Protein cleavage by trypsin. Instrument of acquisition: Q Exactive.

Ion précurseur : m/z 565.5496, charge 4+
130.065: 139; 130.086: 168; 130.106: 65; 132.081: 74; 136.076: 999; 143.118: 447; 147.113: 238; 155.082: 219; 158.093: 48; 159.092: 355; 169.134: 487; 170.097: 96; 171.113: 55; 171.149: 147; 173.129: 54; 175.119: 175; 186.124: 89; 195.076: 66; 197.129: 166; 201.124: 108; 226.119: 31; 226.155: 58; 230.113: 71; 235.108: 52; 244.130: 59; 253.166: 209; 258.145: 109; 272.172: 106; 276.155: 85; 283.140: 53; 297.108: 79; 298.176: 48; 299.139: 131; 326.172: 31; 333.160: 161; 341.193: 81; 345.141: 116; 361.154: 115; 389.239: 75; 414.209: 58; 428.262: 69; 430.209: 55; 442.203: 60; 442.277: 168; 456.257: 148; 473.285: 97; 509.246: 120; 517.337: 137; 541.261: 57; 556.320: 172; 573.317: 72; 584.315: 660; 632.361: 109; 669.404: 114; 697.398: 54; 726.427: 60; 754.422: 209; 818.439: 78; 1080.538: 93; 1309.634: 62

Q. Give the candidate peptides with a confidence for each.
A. (+57.02)-LREQLGPVTQDFWDKLEK (prob. 85%); LRE(+57.02)QLGPVTQDFWDKLEK (prob. 5%)
These differ only in where the modification sits.

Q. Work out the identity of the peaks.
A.
mz,ion
147.113,y1
276.155,y2
389.239,y3
517.337,y4
632.361,y5
818.439,y6
1080.538,y8
1309.634,y10
171.113,b1
456.257,b3
584.315,b4
697.398,b5
754.422,b6
130.086,y1-NH3
258.145,y2-H2O
143.118,a1
428.262,a3
556.320,a4
669.404,a5
726.427,a6
298.176,PVT internal
345.141,TQD internal
414.209,REQ internal
430.209,WDK internal
541.261,PVTQD internal
159.092,imm. W

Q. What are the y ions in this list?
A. y1, y2, y3, y4, y5, y6, y8 and y10.

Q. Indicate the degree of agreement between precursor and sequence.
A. Computed m/z 565.5497, giving -0.1 ppm error.